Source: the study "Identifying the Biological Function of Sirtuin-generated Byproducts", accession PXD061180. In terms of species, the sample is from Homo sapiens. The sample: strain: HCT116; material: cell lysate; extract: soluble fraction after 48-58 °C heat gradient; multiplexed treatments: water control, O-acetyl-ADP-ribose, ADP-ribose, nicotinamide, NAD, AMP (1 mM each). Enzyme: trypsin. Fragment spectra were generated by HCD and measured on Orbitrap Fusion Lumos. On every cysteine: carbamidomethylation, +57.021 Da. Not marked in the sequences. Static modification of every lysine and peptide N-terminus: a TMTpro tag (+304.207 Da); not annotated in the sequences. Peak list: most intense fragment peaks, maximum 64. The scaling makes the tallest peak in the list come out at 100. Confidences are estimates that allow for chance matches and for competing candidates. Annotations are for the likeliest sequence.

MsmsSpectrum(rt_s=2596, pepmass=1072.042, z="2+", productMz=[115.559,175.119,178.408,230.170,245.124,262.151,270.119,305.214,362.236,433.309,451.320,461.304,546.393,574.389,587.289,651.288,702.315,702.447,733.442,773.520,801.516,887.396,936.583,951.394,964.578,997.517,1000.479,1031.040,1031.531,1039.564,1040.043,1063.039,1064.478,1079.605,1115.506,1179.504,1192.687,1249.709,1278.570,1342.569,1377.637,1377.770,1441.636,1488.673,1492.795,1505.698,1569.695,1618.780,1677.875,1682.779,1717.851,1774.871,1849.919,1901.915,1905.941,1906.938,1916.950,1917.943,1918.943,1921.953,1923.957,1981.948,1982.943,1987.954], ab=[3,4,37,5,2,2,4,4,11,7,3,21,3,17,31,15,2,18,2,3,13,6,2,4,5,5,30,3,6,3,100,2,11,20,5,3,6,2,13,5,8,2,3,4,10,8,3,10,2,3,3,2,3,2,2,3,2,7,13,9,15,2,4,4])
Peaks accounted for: 175.119 is y1, 245.124 is y2-NH3, 262.151 is y2, 305.214 is tag ion, 362.236 is b1, 433.309 is a2, 461.304 is b2, 546.393 is a3, 574.389 is b3, 587.289 is y6-CH4SO, 651.288 is y6, 702.315 is y7-CH4SO, 702.447 is b4, 773.520 is a5, 801.516 is b5, 887.396 is y9-CH4SO, 936.583 is a6, 951.394 is y9, 964.578 is b6, 1000.479 is y10-CH4SO, 1040.043 is precursor-CH4SO^2, 1063.039 is precursor-H2O^2, 1064.478 is y10, 1079.605 is b7, 1115.506 is y11-CH4SO, 1179.504 is y11, 1192.687 is b8, 1249.709 is b9, 1278.570 is y12-CH4SO, 1342.569 is y12, 1377.637 is y13-CH4SO, 1377.770 is b10, 1441.636 is y13, 1492.795 is b11, 1505.698 is y14-CH4SO, 1569.695 is y14, 1618.780 is y15-CH4SO, 1677.875 is b13, 1682.779 is y15, 1717.851 is y16-CH4SO
ID: GVIQVYDLGQDGQGM(+15.99)SR (confidence 0.99)
Chemical formula: C84[13C]7H148N24[15N]2O31S
Matched intensity: 75%
Bonds covered: 14 of 16
Protein's organism: Homo sapiens